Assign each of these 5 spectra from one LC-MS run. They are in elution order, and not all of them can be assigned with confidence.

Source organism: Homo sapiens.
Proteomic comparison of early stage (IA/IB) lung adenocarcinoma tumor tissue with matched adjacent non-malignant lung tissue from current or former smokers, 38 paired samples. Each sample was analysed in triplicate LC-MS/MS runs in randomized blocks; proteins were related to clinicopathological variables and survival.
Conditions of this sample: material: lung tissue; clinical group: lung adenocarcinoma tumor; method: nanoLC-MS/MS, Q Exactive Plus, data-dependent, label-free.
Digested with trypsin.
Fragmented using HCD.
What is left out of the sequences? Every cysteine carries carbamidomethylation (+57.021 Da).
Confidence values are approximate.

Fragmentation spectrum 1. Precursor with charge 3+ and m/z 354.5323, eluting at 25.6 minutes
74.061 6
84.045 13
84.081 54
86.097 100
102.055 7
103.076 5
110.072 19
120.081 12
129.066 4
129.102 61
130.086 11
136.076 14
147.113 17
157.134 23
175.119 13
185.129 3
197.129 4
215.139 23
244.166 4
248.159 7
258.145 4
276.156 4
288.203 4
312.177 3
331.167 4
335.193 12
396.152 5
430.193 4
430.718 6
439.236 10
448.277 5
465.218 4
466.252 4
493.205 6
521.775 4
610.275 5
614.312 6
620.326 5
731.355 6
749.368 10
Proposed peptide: AIKEGDLSTK
Estimated confidence: almost certain, 99%
Marked peaks:
86.097 → imm L/I
129.102 → y1-H2O
84.081 → imm K-NH3
157.134 → a2
147.113 → y1
84.045 → imm E-H2O
335.193 → y3
130.086 → y1-NH3
749.368 → y7
439.236 → y8++
102.055 → imm E
248.159 → y2
731.355 → y7-H2O
74.061 → y1++
614.312 → b6
430.718 → y8-NH3++
620.326 → y6
448.277 → y4
258.145 → int(KE)
430.193 → int(KEGD)
185.129 → b2

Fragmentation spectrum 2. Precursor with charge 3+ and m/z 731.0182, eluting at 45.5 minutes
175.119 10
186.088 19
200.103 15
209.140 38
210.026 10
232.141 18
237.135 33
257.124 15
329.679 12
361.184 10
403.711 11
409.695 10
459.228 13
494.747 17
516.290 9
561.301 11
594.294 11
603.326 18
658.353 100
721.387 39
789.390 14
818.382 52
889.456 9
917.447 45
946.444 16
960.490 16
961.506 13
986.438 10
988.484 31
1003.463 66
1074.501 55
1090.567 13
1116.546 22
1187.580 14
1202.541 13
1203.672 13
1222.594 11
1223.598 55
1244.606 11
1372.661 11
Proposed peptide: FRGLEEGQAQAGQCPSLEGR with an M+1 precursor
Estimated confidence: highly likely, 90%
Marked peaks:
658.353 → y6
1003.463 → y9
1074.501 → y10
818.382 → y7
917.447 → b8
988.484 → b9
1116.546 → b10
186.088 → int(GQ)
232.141 → y2
603.326 → b5
494.747 → b9++
946.444 → y8
960.490 → a9
257.124 → int(GQA)
200.103 → int(QA)
789.390 → b7
1187.580 → b11
459.228 → b8++
329.679 → y6++
1244.606 → b12
594.294 → b11++
1372.661 → b13
561.301 → y5
409.695 → y7++
361.184 → y3
175.119 → y1
986.438 → y9-NH3
889.456 → a8

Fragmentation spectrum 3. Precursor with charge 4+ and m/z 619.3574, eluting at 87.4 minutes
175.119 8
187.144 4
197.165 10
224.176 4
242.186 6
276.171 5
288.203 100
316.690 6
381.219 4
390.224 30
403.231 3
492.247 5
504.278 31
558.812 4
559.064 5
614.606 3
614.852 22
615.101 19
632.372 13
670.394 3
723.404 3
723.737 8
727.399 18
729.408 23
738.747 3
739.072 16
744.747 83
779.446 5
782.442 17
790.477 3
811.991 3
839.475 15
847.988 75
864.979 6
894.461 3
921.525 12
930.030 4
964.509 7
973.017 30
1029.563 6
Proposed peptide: KLPFQRLVREIAQDFKTDLR with an M+1 precursor
Estimated confidence: highly likely, 90%
Marked peaks:
288.203 → y2
744.747 → y18+++
847.988 → b14++
504.278 → y4
390.224 → y6++
729.408 → b18+++
614.852 → prec-NH3++++
615.101 → prec-NH3++++ M+1
782.442 → y19+++
839.475 → b14-NH3++
632.372 → y5
921.525 → b15++
175.119 → y1
242.186 → b2
316.690 → y5++
779.446 → y6
492.247 → int(DFKT)
276.171 → int(FK)
559.064 → y18++++ M+1
558.812 → y18++++
224.176 → b2-H2O
381.219 → y6-H2O++
614.606 → prec-H2O++++
403.231 → y3
894.461 → y7
790.477 → b13++

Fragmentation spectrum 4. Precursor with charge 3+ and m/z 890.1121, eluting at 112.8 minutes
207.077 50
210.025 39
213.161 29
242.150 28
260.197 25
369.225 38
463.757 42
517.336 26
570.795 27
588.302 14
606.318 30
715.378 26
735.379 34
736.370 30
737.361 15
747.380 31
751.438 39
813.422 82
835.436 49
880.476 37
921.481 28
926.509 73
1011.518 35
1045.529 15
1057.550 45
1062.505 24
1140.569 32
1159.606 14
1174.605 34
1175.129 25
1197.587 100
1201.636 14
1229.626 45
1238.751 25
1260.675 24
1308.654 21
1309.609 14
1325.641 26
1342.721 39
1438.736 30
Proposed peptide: DRGNVASLIMTALQGEMEYATGVLK with an M+1 precursor
Estimated confidence: more likely than not, 75%
Could also be: DRGNVASLIMTALQ[Deamidated]GEMEYATGVLK (less likely, 10%)
The 1 Da shift has two readings: isotope or deamidation.
Marked peaks, assuming the first:
1197.587 → y11
813.422 → b8
926.509 → b9
1229.626 → b12
1057.550 → b10
463.757 → b9++
751.438 → y7
1342.721 → b13
880.476 → y8
1011.518 → y9
1140.569 → y10
606.318 → b12-H2O++
1438.736 → y13
213.161 → int(VL)
242.150 → int(LQ)
570.795 → b11-H2O++
517.336 → y5
1325.641 → y12
260.197 → y2
1201.636 → a12

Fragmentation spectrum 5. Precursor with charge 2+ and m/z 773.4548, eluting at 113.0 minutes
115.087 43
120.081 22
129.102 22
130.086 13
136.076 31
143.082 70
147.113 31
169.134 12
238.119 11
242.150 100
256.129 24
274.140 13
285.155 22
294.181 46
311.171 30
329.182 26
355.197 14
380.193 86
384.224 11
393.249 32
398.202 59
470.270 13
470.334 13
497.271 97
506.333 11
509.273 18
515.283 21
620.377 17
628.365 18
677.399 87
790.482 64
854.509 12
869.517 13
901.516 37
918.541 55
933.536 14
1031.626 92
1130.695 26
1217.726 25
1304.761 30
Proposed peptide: [Carbamyl]-VVSSVLQLGNIVFK
Estimated confidence: almost certain, 99%
Marked peaks:
242.150 → b2
497.271 → b5-H2O
1031.626 → y9
677.399 → y6
143.082 → b1
790.482 → y7
398.202 → b4-H2O
918.541 → y8
294.181 → y2
115.087 → a1
901.516 → y8-NH3
393.249 → y3
147.113 → y1
311.171 → b3-H2O
1304.761 → y12
1130.695 → y10
329.182 → b3
1217.726 → y11
256.129 → int(VSS-H2O)
285.155 → int(LGN)
120.081 → imm F
129.102 → y1-H2O
515.283 → b5
628.365 → b6
620.377 → y5
130.086 → y1-NH3
274.140 → int(VSS)
869.517 → b8
384.224 → int(GNIV)
506.333 → y4